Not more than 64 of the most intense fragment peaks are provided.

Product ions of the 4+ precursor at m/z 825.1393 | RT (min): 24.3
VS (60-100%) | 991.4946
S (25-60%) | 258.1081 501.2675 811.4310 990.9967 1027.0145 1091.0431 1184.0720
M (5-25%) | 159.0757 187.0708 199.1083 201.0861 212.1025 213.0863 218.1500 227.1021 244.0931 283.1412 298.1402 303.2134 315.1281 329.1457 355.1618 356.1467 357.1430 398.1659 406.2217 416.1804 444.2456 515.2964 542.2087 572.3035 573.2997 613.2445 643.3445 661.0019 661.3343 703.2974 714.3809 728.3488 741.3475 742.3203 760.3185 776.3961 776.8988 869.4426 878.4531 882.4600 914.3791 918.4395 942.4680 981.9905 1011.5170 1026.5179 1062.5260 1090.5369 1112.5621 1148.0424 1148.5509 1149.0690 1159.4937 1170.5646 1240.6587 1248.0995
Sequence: AGEASAESTGAADGAAPEEGEAKKTEAPAAAGPEAK
ID confidence: 99%
Modified residues: none
Monoisotopic mass: 3296.5281 Da
Intensity explained: 80%
Bonds covered: 20 of 35
Taxon: Mus musculus
Order taken from the database: A1-E3, A6-S8, T9-A12, G14-A15, E18-K23, P33-E34, A35-K36
Interpreted peaks: 159.08 = internal AS; 187.07 = internal GE; 199.11 = internal PE-CO; 201.09 = internal EA; 218.15 = y2+; 227.10 = internal PE; 244.09 = internal ADG; 258.11 = b3+; 298.14 = internal APE; 315.13 = internal GAAD; 329.15 = b4+; 355.16 = internal AGPE; 356.15 = internal PEE; 398.17 = b5-H2O+; 406.22 = y9++; 416.18 = b5+; 444.25 = y4+; 501.27 = y5+; 542.21 = internal PEEGE; 572.30 = y6+; 613.24 = internal PEEGEA; 643.34 = y7+; 661.00 = y20+++; 661.33 = y20+++ 13C; 703.30 = b8+; 714.38 = y8+; 776.40 = y16-NH3++; 776.90 = y16-NH3++ 13C; 811.43 = y9+; 869.44 = y18-NH3++; 882.46 = y10+; 914.38 = b11-H2O+; 942.47 = y19++; 981.99 = y20-H2O++; 991.00 = y20++; 991.49 = y20++ 13C; 1011.52 = y11+; 1026.52 = y21++; 1027.01 = y21++ 13C; 1090.54 = y23++; 1091.04 = y23++ 13C; 1112.56 = y12+; 1148.04 = y24++; 1148.55 = y24++ 13C; 1240.66 = y13+

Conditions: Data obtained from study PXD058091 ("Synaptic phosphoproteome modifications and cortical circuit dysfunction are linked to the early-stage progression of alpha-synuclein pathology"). Organism of origin: Mus musculus. Cortex homogenized in ammonium bicarbonate with inhibitors, acetone precipitated, reduced/alkylated (iodoethanol), barocycler trypsin digestion, C18 desalting, PolyMAC phosphopeptide enrichment; nanoLC C18 160-min gradient, Orbitrap Fusion Lumos DDA HCD. Recorded for this sample: strain: C57; material: sensorimotor cortex homogenate; treatment: alpha-synuclein preformed fibrils; time: 3 months post-injection; extract: phosphopeptide enrichment (PolyMAC). Proteins were cut into peptides with trypsin. Spectra were recorded on Orbitrap Fusion Lumos using HCD fragmentation.